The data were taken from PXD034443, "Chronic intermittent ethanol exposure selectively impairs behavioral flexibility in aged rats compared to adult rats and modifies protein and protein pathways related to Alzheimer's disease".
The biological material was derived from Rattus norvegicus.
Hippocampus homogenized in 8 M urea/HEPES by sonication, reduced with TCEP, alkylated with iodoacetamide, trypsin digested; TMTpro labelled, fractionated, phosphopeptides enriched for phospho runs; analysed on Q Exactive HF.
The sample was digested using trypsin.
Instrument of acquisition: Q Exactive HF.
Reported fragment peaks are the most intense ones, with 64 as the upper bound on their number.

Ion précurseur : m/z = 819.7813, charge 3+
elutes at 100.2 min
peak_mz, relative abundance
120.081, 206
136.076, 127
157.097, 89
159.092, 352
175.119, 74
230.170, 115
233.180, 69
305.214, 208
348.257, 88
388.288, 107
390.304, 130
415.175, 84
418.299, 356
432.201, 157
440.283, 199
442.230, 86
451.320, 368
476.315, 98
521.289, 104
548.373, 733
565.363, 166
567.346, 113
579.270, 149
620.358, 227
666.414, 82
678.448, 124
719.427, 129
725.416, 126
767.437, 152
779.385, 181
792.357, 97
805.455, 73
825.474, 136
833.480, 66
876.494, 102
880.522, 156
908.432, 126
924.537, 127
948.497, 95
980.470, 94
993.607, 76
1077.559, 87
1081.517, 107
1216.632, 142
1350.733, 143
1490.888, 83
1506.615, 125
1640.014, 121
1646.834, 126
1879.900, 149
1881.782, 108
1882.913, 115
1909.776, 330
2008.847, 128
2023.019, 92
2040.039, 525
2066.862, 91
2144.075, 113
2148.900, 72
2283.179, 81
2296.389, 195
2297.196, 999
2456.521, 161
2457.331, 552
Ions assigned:
120.081 F immonium
305.214 intact tag
390.304 a1
418.299 b1
451.320 y1
565.363 y2
1646.834 b12
2023.019 y15-NH3
2040.039 y15
2457.331 parent
Possible identities: {"[+304.2071]-LPSGVFSLEFQDFVNK[+304.2071], carrying a sodium ion in place of a proton (+21.982 Da) at an undetermined site": 0.40}